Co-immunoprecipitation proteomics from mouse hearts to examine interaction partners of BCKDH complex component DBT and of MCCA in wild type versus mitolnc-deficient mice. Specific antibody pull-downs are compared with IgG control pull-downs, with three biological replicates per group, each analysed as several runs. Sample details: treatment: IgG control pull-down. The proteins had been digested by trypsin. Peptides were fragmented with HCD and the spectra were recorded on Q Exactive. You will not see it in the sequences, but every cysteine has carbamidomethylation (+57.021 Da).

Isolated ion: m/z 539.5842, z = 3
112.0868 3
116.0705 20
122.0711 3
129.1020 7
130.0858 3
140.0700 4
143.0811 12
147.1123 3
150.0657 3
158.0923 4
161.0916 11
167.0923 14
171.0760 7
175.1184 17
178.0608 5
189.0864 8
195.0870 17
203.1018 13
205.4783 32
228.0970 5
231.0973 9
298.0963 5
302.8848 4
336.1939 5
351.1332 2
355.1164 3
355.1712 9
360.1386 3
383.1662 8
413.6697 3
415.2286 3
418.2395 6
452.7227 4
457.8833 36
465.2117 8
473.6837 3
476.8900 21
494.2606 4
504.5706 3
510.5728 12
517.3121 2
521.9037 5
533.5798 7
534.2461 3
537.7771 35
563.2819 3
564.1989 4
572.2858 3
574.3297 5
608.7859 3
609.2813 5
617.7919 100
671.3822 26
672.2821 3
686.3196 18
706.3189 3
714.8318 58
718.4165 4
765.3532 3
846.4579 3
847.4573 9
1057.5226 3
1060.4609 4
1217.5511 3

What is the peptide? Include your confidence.
- STGHCSCRPGVSGVR: 99%

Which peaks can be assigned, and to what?
112.0868  Imm-R-NH3
158.0923  y1-NH3
161.0916  a2
167.0923  int GH-CO
171.0760  b2-H2O
175.1184  y1
189.0864  b2
195.0870  int GH
228.0970  b3-H2O
298.0963  int HC
336.1939  y7(2+)
355.1164  int GHC
355.1712  a4
383.1662  b4
418.2395  y4
457.8833  y12(3+)
473.6837  b8(2+)
476.8900  y13(3+)
494.2606  y9(2+)
510.5728  y14(3+)
517.3121  y5
533.5798  parent-H2O(3+)
537.7771  y10(2+)
564.1989  int CSCR
574.3297  y6
608.7859  y11-H2O(2+)
609.2813  y11-NH3(2+)
617.7919  y11(2+)
671.3822  y7
672.2821  b13(2+)
686.3196  y12(2+)
706.3189  y13-NH3(2+)
714.8318  y13(2+)
765.3532  y14(2+)
1057.5226  y10-NH3
1217.5511  y11-NH3